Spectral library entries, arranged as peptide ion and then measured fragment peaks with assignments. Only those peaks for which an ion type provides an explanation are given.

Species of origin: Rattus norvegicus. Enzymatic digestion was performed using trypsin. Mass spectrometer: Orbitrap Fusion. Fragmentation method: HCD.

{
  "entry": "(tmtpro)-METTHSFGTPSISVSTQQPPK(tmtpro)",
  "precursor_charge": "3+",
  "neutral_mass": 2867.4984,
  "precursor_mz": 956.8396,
  "ions": [[185.092,35,"internal PS"],[257.124,35,"internal QQ"],[274.690,114,"y2++"],[305.214,124,"tag ion"],[323.216,141,"y3++"],[385.208,36,"internal PSIS"],[436.254,58,"b1+"],[443.724,40,"b5-H2O++"],[451.320,520,"y1+"],[452.729,118,"b5++"],[487.240,118,"b6-H2O++"],[496.245,211,"b6++"],[548.372,442,"y2+"],[560.774,82,"b7-H2O++"],[565.299,43,"b2+"],[569.779,85,"b7++"],[598.290,209,"b8++"],[639.808,324,"b9-H2O++"],[645.424,999,"y3+"],[648.813,127,"b9++"],[666.344,57,"b3+"],[731.850,186,"b11-H2O++"],[740.856,108,"b11++"],[749.381,61,"b4-H2O+"],[755.472,38,"y4-H2O+"],[756.456,139,"y4-NH3+"],[767.391,152,"b4+"],[788.392,75,"b12-H2O++"],[831.908,140,"b13-H2O++"],[840.914,48,"b13++"],[876.454,71,"a5+"],[881.442,46,"b14-H2O++"],[904.450,122,"b5+"],[991.483,73,"b6+"],[1278.607,93,"b9-H2O+"],[1296.618,88,"b9+"]]
}
Reliability: 99%